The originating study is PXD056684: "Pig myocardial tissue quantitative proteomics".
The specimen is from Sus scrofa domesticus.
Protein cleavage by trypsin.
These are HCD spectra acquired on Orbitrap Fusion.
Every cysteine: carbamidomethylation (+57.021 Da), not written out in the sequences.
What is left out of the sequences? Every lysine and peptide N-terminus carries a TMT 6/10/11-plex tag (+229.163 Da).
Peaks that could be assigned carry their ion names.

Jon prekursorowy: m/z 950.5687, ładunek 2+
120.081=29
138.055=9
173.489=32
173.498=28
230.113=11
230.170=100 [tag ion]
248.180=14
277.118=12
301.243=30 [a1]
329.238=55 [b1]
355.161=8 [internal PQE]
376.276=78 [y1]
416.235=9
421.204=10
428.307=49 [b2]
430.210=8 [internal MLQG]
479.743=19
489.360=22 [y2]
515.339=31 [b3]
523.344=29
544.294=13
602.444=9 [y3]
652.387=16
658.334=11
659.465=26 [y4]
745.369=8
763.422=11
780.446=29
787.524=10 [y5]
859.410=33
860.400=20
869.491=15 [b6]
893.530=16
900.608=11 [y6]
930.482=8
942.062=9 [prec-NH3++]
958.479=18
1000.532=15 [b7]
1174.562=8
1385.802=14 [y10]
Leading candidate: VVSPQEMLQGLLK, probability 0.99
Share of listed intensity explained: 56%; Bonds covered: 10 of 12; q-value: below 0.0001; Neutral mass: 1899.123 Da
Looks chimeric with: ADGANSNVFSMFEQTQIQEFK, charge 3, m/z 950.47; its peaks: b2 at 416.235, y2 at 523.344, b4 at 544.294, y3 at 652.387, b5 at 658.334, b6 at 745.369, y4 at 780.446, b7 at 859.410, y5 at 893.530, b8 at 958.479